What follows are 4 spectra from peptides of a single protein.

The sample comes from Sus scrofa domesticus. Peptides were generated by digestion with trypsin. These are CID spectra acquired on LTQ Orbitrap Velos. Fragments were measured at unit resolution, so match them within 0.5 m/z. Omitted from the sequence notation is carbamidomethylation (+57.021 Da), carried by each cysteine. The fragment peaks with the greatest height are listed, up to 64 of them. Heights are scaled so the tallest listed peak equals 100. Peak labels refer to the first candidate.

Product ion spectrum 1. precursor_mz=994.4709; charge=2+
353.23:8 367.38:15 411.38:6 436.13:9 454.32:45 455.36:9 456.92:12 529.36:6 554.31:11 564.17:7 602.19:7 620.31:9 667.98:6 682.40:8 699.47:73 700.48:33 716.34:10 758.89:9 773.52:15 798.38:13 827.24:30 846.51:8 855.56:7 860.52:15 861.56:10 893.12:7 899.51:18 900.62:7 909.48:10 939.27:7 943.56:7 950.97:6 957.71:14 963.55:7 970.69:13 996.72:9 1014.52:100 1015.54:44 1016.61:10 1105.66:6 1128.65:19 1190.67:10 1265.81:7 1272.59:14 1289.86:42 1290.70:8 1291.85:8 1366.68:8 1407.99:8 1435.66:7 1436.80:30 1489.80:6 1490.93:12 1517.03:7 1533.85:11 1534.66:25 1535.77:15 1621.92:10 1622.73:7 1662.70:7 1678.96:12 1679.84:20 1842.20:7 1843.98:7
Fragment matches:
y3: 367.38
y4: 454.32
y6: 716.34
y7: 773.52
y8: 860.52
y11: 1190.67
y12: 1289.86
y14: 1533.85
y17 2+: 909.48
b7: 699.47
b8: 798.38
b9: 899.51
b10: 1014.52
b11: 1128.65
b14: 1435.66
b15: 1534.66
b16: 1621.92
b17: 1678.96
b7-NH3: 682.40
b10-H2O: 996.72
b13 or y12-NH3: 1272.59
b7 13C: 700.48
y8 13C: 861.56
b9 13C: 900.62
b10 13C: 1015.54
y12 13C: 1290.70
b15 13C: 1535.77
b16 13C: 1622.73
Hits:
#1 GIAGREDVTDNSGYVSGYK [99%]

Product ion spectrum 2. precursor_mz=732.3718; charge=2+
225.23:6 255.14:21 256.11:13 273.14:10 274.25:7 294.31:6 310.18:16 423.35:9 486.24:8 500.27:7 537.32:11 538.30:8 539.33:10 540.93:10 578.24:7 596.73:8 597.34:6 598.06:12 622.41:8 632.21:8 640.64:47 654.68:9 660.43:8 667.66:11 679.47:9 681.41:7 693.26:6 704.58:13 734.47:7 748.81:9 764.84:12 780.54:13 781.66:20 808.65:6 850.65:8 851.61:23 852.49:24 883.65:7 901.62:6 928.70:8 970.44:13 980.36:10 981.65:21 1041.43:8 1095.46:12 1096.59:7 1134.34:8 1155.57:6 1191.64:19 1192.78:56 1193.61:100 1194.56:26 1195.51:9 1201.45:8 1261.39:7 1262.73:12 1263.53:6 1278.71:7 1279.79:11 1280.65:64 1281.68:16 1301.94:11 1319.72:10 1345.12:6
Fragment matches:
y2: 310.18
y3: 423.35
y4: 537.32
y7: 850.65
y10: 1191.64
y11: 1278.71
b3: 273.14
b10: 1041.43
b3-H2O: 255.14
b6-NH3: 597.34
b8-H2O: 780.54
Hits:
#1 GKSPDEALENIYK [99%]

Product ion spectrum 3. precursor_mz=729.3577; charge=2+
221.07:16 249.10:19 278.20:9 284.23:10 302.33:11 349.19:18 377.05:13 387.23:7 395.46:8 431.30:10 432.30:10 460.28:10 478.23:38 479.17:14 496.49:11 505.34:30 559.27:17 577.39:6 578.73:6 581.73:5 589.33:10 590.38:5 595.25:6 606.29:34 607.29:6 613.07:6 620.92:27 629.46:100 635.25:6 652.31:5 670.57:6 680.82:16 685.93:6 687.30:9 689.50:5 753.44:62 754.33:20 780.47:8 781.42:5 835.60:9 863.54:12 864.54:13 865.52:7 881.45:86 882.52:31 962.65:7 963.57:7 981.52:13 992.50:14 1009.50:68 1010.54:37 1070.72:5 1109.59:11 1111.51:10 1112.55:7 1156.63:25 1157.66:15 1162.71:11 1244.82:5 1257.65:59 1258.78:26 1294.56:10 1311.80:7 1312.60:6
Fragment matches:
y2: 278.20
y3: 349.19
y4: 478.23
y5: 606.29
y6: 753.44
y7: 881.45
y8: 1009.50
y8 2+: 505.34
y9: 1156.63
y9 2+: 578.73
y10: 1257.65
y10 2+: 629.46
b3: 302.33
b5: 577.39
b9: 1109.59
b11: 1311.80
y4-H2O: 460.28
y5-NH3: 589.33
y8-NH3: 992.50
y8-H2O 2+: 496.49
b3-H2O: 284.23
b4-H2O: 431.30
b5-H2O: 559.27
b6-H2O: 687.30
b11-NH3: 1294.56
y4 13C: 479.17
y5-NH3 13C: 590.38
y5 13C: 607.29
y6 13C: 754.33
y7 13C: 882.52
y8 13C: 1010.54
y9 13C: 1157.66
y10 13C: 1258.78
b11 13C: 1312.60
Hits:
#1 TVTFQQFQEAMK [99%]

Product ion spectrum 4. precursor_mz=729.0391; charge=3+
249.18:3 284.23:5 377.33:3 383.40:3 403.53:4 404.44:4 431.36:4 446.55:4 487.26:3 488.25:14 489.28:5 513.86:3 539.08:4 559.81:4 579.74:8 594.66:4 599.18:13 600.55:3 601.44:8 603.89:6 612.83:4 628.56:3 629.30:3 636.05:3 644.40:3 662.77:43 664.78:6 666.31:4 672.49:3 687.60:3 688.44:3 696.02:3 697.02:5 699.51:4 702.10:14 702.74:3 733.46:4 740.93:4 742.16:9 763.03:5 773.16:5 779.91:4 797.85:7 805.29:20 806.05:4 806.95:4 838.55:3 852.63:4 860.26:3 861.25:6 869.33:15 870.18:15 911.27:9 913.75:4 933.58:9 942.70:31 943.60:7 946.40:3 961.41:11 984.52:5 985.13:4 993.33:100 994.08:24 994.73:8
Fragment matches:
y4: 488.25
y5: 601.44
y12 2+: 740.93
y13 2+: 805.29
y15 2+: 942.70
y16 2+: 993.33
y16 3+: 662.77
y4 13C: 489.28
Hits:
#1 TVTFQQFQEAM(+15.99)KELGQKR [99%]

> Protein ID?
Tubulin polymerization promoting protein family member 2 (TPPP2, A0A8D0QLY7).

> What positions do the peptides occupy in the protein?
TVTFQQFQEAMK (64-75), TVTFQQFQEAMKELGQKR (64-81), GKSPDEALENIYK (84-96), GIAGREDVTDNSGYVSGYK (142-160).

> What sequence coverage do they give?
50/171 residues (29%).